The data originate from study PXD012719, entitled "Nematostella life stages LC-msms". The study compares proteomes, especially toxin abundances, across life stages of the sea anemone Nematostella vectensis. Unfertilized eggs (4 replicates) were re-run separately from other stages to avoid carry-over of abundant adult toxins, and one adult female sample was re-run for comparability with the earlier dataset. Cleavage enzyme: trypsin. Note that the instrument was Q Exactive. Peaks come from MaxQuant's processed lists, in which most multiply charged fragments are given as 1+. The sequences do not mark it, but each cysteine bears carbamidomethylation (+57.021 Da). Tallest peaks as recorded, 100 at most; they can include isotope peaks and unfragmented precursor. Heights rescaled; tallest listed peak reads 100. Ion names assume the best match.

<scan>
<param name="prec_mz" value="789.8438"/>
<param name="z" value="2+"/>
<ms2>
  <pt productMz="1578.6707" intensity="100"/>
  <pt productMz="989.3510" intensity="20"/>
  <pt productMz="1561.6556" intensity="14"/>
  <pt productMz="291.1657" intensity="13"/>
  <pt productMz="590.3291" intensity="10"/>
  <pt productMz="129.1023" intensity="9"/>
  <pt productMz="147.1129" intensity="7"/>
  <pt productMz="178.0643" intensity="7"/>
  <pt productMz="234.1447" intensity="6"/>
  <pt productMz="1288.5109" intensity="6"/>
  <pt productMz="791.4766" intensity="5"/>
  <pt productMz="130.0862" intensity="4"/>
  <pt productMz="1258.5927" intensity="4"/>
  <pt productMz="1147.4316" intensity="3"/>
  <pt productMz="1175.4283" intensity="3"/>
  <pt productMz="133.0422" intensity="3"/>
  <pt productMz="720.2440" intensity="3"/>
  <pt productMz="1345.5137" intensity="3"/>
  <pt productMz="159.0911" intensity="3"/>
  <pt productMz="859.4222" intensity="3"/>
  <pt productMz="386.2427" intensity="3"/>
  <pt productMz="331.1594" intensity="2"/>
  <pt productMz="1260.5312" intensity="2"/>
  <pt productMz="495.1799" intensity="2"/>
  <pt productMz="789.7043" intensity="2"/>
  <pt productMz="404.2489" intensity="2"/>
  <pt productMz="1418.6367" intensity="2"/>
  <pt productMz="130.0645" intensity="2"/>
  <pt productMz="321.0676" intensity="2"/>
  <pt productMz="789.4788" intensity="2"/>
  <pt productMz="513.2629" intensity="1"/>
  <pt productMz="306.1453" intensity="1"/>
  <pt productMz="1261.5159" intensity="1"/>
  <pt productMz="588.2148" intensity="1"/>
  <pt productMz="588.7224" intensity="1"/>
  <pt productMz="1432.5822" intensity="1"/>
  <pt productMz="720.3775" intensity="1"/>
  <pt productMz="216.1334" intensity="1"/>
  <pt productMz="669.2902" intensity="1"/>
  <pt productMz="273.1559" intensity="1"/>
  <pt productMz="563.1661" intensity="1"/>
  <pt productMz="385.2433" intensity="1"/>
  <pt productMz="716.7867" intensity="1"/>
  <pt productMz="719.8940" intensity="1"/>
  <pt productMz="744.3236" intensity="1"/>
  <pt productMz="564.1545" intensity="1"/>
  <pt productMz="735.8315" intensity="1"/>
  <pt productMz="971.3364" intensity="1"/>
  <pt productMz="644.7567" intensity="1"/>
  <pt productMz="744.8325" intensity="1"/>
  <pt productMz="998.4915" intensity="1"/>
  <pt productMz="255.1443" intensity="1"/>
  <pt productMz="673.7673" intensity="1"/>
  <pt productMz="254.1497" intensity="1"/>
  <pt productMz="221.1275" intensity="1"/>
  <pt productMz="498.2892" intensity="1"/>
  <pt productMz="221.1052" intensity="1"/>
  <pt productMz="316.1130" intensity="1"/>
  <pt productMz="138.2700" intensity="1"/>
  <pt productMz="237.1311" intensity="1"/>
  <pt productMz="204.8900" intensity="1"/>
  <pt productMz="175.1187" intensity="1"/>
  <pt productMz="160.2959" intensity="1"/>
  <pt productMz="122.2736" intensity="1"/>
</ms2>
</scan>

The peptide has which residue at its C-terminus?
Lysine, i.e. K.

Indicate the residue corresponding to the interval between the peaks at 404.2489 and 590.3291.
Taking the difference yields 186.0802, in agreement with tryptophan (W), residue mass 186.0793.

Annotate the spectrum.
y1 +K at 147.1129, y2 +S at 234.1447, y3 +G at 291.1657, y4 +L at 404.2489, y5 +W at 590.3291, y8 +PGD at 859.4222, y12 at 1258.5927, y13 +C at 1418.6367, b2 +CC at 321.0676, b5 +GGE at 564.1545, b6 +R at 720.2440, b9 +PGD at 989.3510, b9^2 at 495.1799, b10 +W at 1175.4283, b10^2 at 588.2148, b11 +L at 1288.5109, b11^2 at 644.7567, b12 +G at 1345.5137, b13 +S at 1432.5822, b13^2 at 716.7867, y1-H2O at 129.1023, y1-NH3 at 130.0862, y2-H2O at 216.1334, y3-H2O at 273.1559, y4-H2O at 386.2427, y9-NH3 at 998.4915, b9-H2O at 971.3364, a1 at 133.0422, a10 at 1147.4316, p at 1578.6707, immonium W at 159.0911

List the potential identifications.
CCGGERPGDWLGSK (prob. 99%)